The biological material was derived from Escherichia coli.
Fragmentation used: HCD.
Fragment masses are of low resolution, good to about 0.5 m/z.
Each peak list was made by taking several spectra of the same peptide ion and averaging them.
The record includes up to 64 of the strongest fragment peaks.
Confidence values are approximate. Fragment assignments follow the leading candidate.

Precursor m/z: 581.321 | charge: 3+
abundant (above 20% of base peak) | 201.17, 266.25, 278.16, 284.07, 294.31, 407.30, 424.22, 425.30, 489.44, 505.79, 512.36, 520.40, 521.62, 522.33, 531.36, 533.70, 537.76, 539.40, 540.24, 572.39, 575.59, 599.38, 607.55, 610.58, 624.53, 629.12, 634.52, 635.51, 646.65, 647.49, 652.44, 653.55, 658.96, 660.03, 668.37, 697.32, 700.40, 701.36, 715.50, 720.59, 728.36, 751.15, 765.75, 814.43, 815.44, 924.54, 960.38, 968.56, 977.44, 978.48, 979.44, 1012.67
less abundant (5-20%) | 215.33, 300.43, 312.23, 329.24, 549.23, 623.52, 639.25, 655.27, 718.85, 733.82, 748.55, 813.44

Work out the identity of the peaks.
ion	m/z
y2	284.07
y4	512.36
y5	599.38
y5²⁺	300.43
y6	700.40
y7	814.43
y8	977.44
y8²⁺	489.44
b3	312.23
b4	425.30
b5	539.40
b6	652.44
b9²⁺	521.62
b10²⁺	572.39
b4-H2O	407.30
parent-H2O³⁺	575.59
b5 iso1	540.24
b6 iso1	653.55
y7 iso1	815.44
y8 iso1	978.48

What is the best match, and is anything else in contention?
- PLTINLLYNTSDLHK, high, 99%

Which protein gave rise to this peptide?
Periplasmic oligopeptide-binding protein OppA (oppA, P23843), residues 384 to 398.

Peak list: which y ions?
y2, y4, y5, y6, y7 and y8.

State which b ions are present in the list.
b3, b4, b5, b6, b9 and b10.

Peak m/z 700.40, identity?
You are looking at y6 at m/z 700.40, which corresponds to the last 6 residues (TSDLHK), charge 1+.